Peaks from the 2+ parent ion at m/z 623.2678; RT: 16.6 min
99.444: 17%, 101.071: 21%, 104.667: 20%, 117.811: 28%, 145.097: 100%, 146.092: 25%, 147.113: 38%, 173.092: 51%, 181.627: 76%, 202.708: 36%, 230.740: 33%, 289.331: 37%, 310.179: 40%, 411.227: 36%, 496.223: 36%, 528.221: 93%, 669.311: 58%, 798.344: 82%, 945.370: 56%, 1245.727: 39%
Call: TAQM[Oxidation]EEETYK (secure)
Modified residues: oxidation on M4
Elemental formula: C51H80N12O22S
Precursor mass error: -1.6 ppm
Cleavages seen: 7 of 9
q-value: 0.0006
Precursor neutral mass: 1244.521 Da
Order not fixed by the main ion series: T1-A2
Ions assigned: Q immonium = 101.071, a2 = 145.097, y1 = 147.113, b2 = 173.092, y2 = 310.179, y3 = 411.227, y8-H2O++ = 528.221, y5 = 669.311, y6 = 798.344, y7 = 945.370

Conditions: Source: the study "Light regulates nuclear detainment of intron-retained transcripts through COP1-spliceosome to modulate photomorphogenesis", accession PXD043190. The sample was taken from Arabidopsis thaliana. Experimental condition: genotype: DCS1 overexpression (YFP tag); treatment: immunoprecipitation bait DCS1 (YFP tag). Protease used: trypsin. Spectra from Orbitrap Fusion, fragmentation method HCD.